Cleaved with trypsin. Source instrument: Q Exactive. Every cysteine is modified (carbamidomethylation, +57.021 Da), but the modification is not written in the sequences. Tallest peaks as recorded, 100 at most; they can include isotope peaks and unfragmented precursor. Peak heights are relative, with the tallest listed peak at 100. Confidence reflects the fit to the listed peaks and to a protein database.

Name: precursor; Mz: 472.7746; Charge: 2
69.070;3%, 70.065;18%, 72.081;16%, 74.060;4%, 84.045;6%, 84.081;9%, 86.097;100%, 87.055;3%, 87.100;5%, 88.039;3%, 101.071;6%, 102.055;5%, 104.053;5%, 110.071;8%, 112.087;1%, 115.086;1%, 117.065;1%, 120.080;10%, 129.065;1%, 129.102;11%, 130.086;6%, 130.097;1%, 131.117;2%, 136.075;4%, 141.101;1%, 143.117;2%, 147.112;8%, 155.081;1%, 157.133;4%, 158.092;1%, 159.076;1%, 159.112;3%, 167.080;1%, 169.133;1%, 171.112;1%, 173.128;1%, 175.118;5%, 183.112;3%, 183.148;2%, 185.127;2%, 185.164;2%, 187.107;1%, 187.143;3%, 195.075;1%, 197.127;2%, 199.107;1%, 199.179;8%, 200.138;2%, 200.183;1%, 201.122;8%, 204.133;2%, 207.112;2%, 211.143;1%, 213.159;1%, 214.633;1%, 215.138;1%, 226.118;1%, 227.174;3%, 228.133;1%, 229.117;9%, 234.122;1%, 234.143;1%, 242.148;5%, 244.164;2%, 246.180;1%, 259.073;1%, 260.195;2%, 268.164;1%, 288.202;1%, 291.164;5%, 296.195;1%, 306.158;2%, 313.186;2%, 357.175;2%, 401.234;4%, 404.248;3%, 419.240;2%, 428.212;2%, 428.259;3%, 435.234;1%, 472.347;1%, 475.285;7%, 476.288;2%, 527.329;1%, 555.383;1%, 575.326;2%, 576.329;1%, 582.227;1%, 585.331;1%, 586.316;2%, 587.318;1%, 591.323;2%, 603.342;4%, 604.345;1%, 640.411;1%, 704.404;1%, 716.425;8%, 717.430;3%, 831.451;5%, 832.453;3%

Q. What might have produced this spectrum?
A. IDLQALSGK
P(correct): 99%
Lower-ranked matches: -

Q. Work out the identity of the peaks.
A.
- 84.045: imm(Q-17)
- 84.081: imm(K-17)
- 86.097: imm(L/I)
- 87.100: imm(L/I)+i
- 88.039: imm(D)
- 101.071: imm(Q)
- 129.102: y1-18
- 130.086: y1-17
- 147.112: y1
- 157.133: internal-AL-28
- 185.127: internal-AL
- 187.107: y2-17
- 201.122: a2
- 204.133: y2
- 229.117: b2
- 242.148: internal-LQ
- 291.164: y3
- 313.186: internal-LQA
- 357.175: internal-DLQ
- 404.248: y4
- 428.212: internal-DLQA
- 475.285: y5
- 476.288: y5+i
- 585.331: y6-18
- 586.316: y6-17
- 587.318: y6-17+i
- 603.342: y6
- 604.345: y6+i
- 716.425: y7
- 717.430: y7+i
- 831.451: y8
- 832.453: y8+i

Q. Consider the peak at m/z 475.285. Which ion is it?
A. m/z 475.285 is assigned as y5, that is, the last 5 residues (ALSGK), charge 1+.

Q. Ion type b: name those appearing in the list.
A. b2.

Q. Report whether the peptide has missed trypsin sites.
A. No.

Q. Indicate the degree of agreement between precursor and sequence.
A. m/z calculated: 472.7742. Resulting error: +0.8 ppm.